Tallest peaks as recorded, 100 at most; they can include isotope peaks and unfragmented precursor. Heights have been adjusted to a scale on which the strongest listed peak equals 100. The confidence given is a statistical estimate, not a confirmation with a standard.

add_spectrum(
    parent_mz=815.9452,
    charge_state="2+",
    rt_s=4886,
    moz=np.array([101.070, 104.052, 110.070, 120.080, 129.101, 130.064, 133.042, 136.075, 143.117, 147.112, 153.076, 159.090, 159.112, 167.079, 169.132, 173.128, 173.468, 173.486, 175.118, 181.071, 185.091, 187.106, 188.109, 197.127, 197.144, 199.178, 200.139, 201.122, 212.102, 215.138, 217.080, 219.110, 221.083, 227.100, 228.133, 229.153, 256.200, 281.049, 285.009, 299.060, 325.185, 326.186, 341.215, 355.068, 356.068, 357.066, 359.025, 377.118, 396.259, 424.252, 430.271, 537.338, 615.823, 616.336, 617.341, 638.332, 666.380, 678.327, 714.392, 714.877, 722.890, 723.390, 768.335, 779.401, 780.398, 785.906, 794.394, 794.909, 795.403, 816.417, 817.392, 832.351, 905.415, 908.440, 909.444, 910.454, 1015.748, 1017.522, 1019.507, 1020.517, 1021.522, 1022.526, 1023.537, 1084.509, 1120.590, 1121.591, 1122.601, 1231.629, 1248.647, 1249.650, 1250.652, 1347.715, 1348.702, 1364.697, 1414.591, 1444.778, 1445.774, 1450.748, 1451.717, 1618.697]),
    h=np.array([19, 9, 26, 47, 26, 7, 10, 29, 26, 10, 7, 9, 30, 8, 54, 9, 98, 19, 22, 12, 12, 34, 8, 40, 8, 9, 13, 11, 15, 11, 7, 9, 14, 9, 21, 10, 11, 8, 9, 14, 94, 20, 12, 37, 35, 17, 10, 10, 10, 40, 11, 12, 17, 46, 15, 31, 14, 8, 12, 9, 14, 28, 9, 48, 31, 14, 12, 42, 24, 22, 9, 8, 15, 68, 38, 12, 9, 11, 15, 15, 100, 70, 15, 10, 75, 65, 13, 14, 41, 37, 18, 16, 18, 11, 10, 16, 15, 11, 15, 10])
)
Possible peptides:
1. SVPVQVLEYGEAIAR | 0.99
PTMs: none
Chemical formula: C73H119N19O23
Calculated mass: 1629.8726 Da
Intensity explained: 51%
Order taken from the database: S1-V2, G10-E11, A12-A14
Matched peaks: 175.118 (y1), 430.271 (y4), 616.336 (y6), 779.401 (y7), 908.440 (y8), 1021.522 (y9), 1120.590 (y10), 1248.647 (y11), 1347.715 (y12), 1444.778 (y13), 722.890 (y13 2+), 187.106 (b2), 1231.629 (y11-NH3), 615.823 (y11-H2O 2+), 159.112 (a2), 325.185 (internal PVQ), 341.215 (internal QVL), 424.252 (internal VPVQ), 537.338 (internal PVQVL), 666.380 (internal PVQVLE), 101.070 (imm Q), 136.075 (imm Y), 188.109 (b2 isotope), 326.186 (internal PVQ isotope), 617.341 (y6 isotope), 780.398 (y7 isotope), 909.444 (y8 isotope), 910.454 (y8 2nd isotope), 1022.526 (y9 isotope), 1023.537 (y9 2nd isotope), 1121.591 (y10 isotope), 1122.601 (y10 2nd isotope), 1249.650 (y11 isotope), 1250.652 (y11 2nd isotope), 1445.774 (y13 isotope)

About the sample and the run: Species sampled: Labeo rohita. Experimental condition: material: intestine tissue; treatment: vehicle (PBS injection); time: 48 hours post infection. The digesting enzyme was trypsin. Fragmentation by HCD; spectra measured on Orbitrap Fusion.